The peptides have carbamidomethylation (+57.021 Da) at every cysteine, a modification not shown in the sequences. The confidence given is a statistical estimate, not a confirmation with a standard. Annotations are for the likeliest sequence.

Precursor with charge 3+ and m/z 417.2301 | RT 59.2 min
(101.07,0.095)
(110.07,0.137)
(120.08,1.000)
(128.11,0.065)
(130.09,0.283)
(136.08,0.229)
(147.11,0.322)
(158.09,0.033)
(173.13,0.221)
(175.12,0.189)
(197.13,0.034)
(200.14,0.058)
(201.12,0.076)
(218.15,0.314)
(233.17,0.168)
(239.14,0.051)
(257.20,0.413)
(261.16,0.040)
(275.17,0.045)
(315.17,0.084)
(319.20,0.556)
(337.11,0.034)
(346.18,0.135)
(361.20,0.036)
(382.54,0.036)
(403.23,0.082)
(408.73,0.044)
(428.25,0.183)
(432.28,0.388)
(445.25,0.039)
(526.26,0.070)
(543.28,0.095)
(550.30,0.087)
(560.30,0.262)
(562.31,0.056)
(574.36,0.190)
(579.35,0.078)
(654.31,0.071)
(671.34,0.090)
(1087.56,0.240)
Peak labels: 147.11 y1 | 218.15 y2 | 319.20 y3 | 432.28 y4 | 579.35 y5 | 315.17 b3 | 428.25 b4 | 543.28 b5 | 671.34 b6 | 130.09 y1-NH3 | 200.14 y2-H2O | 201.12 y2-NH3 | 654.31 b6-NH3 | 233.17 FI-CO internal | 261.16 FI internal | 101.07 Imm-Q | 120.08 Imm-F
Interpretation: KGELDQFITAK 0.99
Elemental formula: C56H92N14O18
Calculated mass: 1248.6714 Da
Precursor mass error: -2.3 ppm
Explained intensity: 59%
Taxon: Drosophila melanogaster
Order not shown by the fragments: K1-E3

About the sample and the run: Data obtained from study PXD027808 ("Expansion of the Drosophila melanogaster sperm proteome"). Taxonomy: Drosophila melanogaster. Conditions of this sample: strain: w1118; material: sperm from seminal vesicles; time: 7 days old; medium: cornmeal medium. The proteins underwent trypsin digestion. Mass spectrometer: Q Exactive.